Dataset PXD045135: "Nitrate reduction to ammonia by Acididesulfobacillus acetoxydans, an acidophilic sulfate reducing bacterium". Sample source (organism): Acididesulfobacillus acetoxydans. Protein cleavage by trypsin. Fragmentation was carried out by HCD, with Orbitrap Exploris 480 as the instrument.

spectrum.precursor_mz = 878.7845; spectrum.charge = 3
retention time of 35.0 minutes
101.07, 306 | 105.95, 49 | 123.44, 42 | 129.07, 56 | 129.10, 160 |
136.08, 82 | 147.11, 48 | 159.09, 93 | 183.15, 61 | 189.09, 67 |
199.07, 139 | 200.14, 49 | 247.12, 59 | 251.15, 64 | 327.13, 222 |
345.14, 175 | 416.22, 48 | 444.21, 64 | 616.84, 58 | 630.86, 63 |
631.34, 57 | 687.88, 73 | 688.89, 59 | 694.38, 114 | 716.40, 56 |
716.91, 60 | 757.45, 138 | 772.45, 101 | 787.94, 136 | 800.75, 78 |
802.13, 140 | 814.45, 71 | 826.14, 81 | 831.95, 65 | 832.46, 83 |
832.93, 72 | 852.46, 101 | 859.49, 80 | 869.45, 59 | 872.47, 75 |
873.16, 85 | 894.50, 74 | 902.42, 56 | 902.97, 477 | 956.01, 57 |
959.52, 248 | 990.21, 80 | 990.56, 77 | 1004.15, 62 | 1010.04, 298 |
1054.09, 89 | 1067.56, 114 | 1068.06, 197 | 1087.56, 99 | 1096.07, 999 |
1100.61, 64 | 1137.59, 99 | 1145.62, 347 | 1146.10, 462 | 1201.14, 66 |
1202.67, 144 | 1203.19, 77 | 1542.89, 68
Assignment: DTQVGDTITEAENPALFALPGYRR
Confidence: 90%
Share of listed intensity explained: 55%; Backbone bonds with an ion: 10 of 23; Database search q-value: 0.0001; Protein: Elongation factor 4 (lepA, A0A8S0XA00); Protein positions: 271-294; Species: Acididesulfobacillus acetoxydans; Precursor neutral mass: 2633.332 Da; Order not shown by the fragments: D1-Q3, A11-E12, P14-R24
Matched peaks: 101.07 [imm(Q)], 136.08 [imm(Y)], 189.09 [a2], 199.07 [b2-H2O], 327.13 [b3-H2O], 345.14 [b3], 416.22 [a4], 444.21 [b4], 630.86 [y11(2+)], 631.34 [y5-NH3], 687.88 [y12(2+)], 787.94 [y14(2+)], 852.46 [y15(2+)], 902.97 [y16(2+)], 959.52 [y17(2+)], 1010.04 [y18(2+)], 1067.56 [y19(2+)], 1068.06 [y19(2+) isotope], 1087.56 [y20-NH3(2+)], 1096.07 [y20(2+)], 1145.62 [y21(2+)], 1201.14 [y22-NH3(2+)]